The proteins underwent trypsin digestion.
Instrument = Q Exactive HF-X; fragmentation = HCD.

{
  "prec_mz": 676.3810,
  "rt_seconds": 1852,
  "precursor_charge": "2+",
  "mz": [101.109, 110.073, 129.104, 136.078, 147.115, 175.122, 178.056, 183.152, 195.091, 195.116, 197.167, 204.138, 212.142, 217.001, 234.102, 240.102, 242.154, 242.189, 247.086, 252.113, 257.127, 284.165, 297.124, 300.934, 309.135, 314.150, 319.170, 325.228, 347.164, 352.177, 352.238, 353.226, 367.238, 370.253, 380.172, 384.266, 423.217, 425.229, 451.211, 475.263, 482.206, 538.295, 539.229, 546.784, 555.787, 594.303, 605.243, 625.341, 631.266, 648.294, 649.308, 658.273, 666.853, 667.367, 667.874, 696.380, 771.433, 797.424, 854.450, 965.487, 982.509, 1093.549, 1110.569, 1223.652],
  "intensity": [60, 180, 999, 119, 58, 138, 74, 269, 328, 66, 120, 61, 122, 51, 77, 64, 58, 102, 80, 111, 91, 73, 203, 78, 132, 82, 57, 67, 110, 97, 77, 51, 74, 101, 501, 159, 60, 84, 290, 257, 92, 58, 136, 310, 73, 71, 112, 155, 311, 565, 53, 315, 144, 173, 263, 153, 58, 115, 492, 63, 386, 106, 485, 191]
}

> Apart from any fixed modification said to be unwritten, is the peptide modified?
No.

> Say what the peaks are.
a1	101.109
imm Y	136.078
y1	175.122
b2	242.189
internal QQG	314.150
b3-H2O	352.238
b3-NH3	353.226
b3	370.253
y10-H2O^2	546.784
y10^2	555.787
y5	625.341
parent-H2O^2	667.367
parent-NH3^2	667.874
y6	696.380
y7	797.424
y8	854.450
y9-NH3	965.487
y9	982.509
y10-NH3	1093.549
y10	1110.569
y11	1223.652

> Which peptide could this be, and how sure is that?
{"KIQQGTASLSYR": 0.99}

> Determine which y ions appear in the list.
y1, y5, y6, y7, y8, y9, y10 and y11.

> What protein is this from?
NodB homology domain-containing protein (CKN69_08305, A0A5F0MEI6, Carnobacterium divergens), residues 87 to 98 (other genes whose proteins hold it: 1).

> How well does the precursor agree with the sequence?
The theoretical m/z is 676.3701, which gives an error of +16.2 ppm.

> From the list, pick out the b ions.
b2 and b3.